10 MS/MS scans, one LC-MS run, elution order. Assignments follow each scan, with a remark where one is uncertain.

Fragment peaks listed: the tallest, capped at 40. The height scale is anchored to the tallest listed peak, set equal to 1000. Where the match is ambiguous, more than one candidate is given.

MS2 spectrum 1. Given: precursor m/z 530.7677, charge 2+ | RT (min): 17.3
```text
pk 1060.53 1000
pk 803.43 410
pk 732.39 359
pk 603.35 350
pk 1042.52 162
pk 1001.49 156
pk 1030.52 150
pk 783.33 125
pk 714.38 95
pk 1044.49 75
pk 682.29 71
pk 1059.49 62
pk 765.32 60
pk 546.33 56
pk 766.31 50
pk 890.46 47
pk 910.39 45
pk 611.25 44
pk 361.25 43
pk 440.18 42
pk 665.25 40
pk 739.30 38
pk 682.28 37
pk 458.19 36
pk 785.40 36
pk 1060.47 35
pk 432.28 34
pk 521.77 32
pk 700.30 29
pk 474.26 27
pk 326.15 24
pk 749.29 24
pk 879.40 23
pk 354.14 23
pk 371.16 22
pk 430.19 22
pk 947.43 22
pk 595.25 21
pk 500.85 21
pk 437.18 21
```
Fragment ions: y3 (361.25); a5 (430.19); y4 (432.28); b5-H2O (440.18); b5 (458.19); prec-H2O 2+ (521.77); y5 (546.33); y6 (603.35); b7-H2O (611.25); b8-H2O (682.28); b8 (700.30); y7-H2O (714.38); y7 (732.39); b9-H2O (783.33); y8 (803.43); y9 (890.46); prec (1060.53)
Assignment: ST[Dehydrated]SAEGNATIK
Estimated confidence: tentative
Other contenders: S[Dehydrated]TSAEGNATIK [tentative]

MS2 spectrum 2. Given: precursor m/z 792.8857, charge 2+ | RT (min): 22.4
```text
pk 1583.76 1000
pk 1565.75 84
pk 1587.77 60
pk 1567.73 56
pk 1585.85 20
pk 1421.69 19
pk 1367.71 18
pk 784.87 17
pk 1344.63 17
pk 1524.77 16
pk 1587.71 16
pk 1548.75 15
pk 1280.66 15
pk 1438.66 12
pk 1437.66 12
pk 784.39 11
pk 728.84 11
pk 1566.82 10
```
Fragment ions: y10 (1280.66); y11 (1367.71); b12 (1437.66); b12 isotope (1438.66)
Assignment: SESGENYWLDKKK with an M+1 precursor
Estimated confidence: leaning

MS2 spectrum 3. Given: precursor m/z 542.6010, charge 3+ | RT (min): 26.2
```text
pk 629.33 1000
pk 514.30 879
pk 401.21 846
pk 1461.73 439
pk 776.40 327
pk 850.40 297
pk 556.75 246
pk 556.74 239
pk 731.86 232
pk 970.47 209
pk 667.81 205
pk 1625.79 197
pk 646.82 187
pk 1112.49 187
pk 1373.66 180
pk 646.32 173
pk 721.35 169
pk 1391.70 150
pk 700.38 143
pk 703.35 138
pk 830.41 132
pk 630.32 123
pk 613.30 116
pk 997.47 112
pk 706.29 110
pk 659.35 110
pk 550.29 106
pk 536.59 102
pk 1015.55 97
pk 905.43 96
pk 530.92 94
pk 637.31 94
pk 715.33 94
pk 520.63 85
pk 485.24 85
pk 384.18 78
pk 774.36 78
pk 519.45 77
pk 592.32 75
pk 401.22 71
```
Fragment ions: y3-NH3 (384.18); y3 (401.21); y4 (514.30); prec-H2O 3+ (536.59); b9 2+ (556.74); b5 (592.32); b10 2+ (613.30); y5 (629.33); y11 2+ (667.81); b6-H2O (703.35); b6 (721.35); y12 2+ (731.86); y6 (776.40); b7 (850.40); y7 (905.43); b8 (997.47); b9 (1112.49); prec (1625.79)
Assignment: YKKGDEEFDLPQ[Deamidated]R
Estimated confidence: fairly confident
Cleavages seen: 8 of 12; Residues the ladder does not order: K3-D5, P11-R13

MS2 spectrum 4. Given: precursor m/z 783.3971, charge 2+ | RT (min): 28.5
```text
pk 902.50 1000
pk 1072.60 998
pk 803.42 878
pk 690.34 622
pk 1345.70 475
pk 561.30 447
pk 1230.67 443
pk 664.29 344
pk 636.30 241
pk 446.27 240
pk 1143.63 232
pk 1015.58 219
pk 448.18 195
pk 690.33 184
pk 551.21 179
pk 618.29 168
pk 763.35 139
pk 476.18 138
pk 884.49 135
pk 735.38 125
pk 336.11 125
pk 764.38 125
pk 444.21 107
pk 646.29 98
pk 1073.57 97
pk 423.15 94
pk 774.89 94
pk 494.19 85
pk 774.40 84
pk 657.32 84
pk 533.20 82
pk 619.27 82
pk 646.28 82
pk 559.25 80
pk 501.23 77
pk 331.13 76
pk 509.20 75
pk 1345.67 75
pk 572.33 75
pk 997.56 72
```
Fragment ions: int DSAG (331.13); b3 (336.11); b4 (423.15); y4 (446.27); b5-H2O (476.18); b5 (494.19); b6-H2O (533.20); b6 (551.21); y5 (561.30); y11 2+ (572.33); a7 (636.30); b7-H2O (646.28); b7 (664.29); y6 (690.34); b8 (763.35); prec-H2O 2+ (774.40); prec-NH3 2+ (774.89); y7 (803.42); y8-H2O (884.49); y8 (902.50); y9-H2O (997.56); y9 (1015.58); y10 (1072.60); y11 (1143.63); y12 (1230.67); y13 (1345.70)
Assignment: GYDSAGIVLEN[Deamidated]GNKK
Estimated confidence: confident
Cleavages seen: 10 of 14; Source protein: Glutamine--fructose-6-phosphate aminotransferase [isomerizing] (glmS, A0A3M7L8C3); Position in protein: 28-42; Residues the ladder does not order: G1-Y2, G12-K15

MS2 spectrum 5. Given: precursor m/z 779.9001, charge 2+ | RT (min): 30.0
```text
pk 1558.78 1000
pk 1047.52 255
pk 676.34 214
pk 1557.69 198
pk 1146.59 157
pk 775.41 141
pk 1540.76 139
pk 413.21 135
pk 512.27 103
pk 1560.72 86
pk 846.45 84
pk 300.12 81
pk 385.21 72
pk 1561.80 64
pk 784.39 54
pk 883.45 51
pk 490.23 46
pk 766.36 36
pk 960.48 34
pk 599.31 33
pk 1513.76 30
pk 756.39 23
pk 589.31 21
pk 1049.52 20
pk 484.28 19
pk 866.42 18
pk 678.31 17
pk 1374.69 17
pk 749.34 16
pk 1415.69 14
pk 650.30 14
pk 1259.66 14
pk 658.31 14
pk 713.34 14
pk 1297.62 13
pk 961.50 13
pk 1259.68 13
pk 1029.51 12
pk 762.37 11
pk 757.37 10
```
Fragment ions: b3 (300.12); a4 (385.21); b4 (413.21); a5 (484.28); y4 (490.23); b5 (512.27); y5 (589.31); b6 (599.31); y6 (676.34); b7 (713.34); a8 (756.39); y7 (775.41); b8 (784.39); y8 (846.45); b9-NH3 (866.42); b9 (883.45); y9 (960.48); y10-H2O (1029.51); y10 (1047.52); y11 (1146.59); y12 (1259.66); y13 (1374.69); prec (1558.78)
Assignment: PSDIVSNAVSVNSNR
Estimated confidence: confident
Cleavages seen: 10 of 14; Residues the ladder does not order: P1-S2, N12-R15

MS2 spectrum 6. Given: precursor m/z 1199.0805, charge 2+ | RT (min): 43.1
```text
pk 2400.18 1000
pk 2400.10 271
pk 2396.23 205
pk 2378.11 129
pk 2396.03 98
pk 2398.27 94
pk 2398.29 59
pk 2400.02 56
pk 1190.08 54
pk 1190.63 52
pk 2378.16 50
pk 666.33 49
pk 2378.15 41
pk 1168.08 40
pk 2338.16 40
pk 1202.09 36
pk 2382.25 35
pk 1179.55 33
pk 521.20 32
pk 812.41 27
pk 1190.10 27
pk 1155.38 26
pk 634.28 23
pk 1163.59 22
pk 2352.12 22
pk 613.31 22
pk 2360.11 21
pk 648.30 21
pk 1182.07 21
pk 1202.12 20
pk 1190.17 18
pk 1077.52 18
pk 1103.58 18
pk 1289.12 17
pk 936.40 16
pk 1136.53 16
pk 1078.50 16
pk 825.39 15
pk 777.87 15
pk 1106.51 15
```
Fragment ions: b4 (521.20); b5 (634.28); b8 (936.40); y20 2+ (1077.52); y10 (1103.58); b10 (1136.53); prec-H2O 2+ (1190.08); y11 (1190.63)
Assignment: ENYNISSQTVASSC[Carbamidomethyl]PSN[Deamidated]IALIK
Estimated confidence: tentative

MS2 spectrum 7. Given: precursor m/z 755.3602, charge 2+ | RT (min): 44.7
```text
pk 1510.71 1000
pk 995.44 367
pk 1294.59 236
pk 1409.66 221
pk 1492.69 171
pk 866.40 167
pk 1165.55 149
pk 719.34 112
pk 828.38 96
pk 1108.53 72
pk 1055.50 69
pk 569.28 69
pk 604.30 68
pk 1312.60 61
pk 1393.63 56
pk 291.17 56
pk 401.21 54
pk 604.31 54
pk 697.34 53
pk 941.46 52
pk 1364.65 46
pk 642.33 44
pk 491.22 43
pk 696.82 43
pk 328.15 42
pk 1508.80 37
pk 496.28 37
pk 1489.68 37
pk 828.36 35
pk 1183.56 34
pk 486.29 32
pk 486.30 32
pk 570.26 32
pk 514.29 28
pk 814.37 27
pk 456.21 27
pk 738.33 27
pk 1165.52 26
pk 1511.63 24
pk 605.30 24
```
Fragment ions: b4 (401.21); a5 (486.30); y4 (491.22); b5-H2O (496.28); b5 (514.29); y5 (604.30); y6 (719.34); y7 (866.40); y8 (995.44); y9 (1108.53); y10 (1165.55); y11 (1294.59)
Assignment: TLEGIEFDLNSDR with an M+1 precursor
Estimated confidence: tentative

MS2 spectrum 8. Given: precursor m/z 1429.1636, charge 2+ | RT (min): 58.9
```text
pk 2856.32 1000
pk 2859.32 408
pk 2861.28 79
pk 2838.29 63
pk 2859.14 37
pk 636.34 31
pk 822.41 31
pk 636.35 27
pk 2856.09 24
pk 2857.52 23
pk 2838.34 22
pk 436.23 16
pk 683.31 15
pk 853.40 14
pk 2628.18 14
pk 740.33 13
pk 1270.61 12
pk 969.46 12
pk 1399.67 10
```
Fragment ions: y3 (436.23); y5 (636.34); b5 (683.31); b6 (740.33); y7 (822.41); b7 (853.40); y8 (969.46); y11 (1270.61); prec (2856.32)
Assignment: LYNEYGLNSQSSMVSDVFGESINFR with an M+1 precursor
Estimated confidence: leaning
Other contenders: LYNEYGLNSQ[Deamidated]SSMVSDVFGESINFR [doubtful]
Source protein: Hemin receptor (D1632_13560, A0A3M7LAW2); Position in protein: 262-286

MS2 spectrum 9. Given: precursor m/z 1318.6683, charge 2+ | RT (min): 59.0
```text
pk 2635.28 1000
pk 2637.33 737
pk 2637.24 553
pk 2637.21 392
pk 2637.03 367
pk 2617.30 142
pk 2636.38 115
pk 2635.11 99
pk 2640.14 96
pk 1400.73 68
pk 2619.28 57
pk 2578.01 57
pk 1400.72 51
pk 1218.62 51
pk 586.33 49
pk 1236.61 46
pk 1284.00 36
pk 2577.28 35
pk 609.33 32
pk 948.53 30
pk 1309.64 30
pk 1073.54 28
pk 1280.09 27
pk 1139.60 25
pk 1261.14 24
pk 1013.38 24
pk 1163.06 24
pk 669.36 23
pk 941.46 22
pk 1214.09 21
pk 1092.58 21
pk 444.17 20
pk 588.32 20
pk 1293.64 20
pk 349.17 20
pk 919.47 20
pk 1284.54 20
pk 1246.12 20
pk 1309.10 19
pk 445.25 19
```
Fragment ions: y3 (349.17); b5 (586.33); y5 (609.33); b6-H2O (669.36); b9 (1073.54); b10 (1236.61); prec-H2O 2+ (1309.64); y12 (1400.73)
Assignment: EMVILTQEQ[Deamidated]YPQPINIEFLSDK
Estimated confidence: doubtful
Other contenders: EMVILTQ[Deamidated]EQYPQPINIEFLSDK [doubtful]

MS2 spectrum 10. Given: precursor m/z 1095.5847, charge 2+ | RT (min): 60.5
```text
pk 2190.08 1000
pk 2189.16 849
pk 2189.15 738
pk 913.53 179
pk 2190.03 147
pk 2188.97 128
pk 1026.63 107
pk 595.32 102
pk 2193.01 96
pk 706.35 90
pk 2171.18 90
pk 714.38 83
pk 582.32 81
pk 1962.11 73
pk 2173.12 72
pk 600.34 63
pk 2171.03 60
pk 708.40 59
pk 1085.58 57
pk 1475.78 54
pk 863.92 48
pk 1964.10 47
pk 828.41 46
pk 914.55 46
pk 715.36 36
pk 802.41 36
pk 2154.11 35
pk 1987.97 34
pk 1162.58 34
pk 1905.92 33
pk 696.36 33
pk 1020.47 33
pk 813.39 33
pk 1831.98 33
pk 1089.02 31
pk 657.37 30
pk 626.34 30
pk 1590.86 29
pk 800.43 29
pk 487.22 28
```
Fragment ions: b6-H2O (582.32); y5 (595.32); b6 (600.34); b7-H2O (696.36); y6 (708.40); b7 (714.38); y13 (1475.78); prec (2189.16)
Assignment: GSLTQINPNNTDLIIGPFFK with an M+1 precursor
Estimated confidence: tentative
Other contenders: GSLTQIN[Deamidated]PNNTDLIIGPFFK [doubtful]

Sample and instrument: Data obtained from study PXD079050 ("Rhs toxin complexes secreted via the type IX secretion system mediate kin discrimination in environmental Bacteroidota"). The sample is from Chryseobacterium nematophagum. Recorded for this sample: material: culture supernatant (secreted proteins); time: overnight culture; extract: TCA precipitation. Proteins were digested with trypsin. Source instrument: timsTOF HT.